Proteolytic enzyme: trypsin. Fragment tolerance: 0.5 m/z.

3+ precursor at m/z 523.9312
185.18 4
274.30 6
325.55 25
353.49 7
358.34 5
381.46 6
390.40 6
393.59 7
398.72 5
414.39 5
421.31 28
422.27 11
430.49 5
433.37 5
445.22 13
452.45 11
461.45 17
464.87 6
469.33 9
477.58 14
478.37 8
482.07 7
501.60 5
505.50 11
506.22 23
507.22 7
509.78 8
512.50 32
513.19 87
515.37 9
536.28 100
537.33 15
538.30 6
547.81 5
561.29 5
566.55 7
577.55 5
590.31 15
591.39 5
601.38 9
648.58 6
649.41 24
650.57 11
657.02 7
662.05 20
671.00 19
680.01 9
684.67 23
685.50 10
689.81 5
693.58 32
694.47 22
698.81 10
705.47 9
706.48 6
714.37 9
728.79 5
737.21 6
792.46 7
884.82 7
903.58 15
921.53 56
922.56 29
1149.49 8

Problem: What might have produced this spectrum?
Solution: AIYELDSELDFVR
Estimated confidence: high

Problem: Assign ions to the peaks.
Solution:
- b2+, 185.18
- y2+, 274.30
- y3+, 421.31
- y7++, 433.37
- b8-H2O++, 452.45
- b8++, 461.45
- y4+, 536.28
- y4+ isotope, 537.33
- b5+, 590.31
- b5+ isotope, 591.39
- y5+, 649.41
- y5+ isotope, 650.57
- y11++, 693.58
- b12++, 698.81
- b6+, 705.47
- b7+, 792.46
- b8+, 921.53
- b8+ isotope, 922.56
- b10+, 1149.49

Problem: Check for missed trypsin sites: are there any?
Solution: Zero.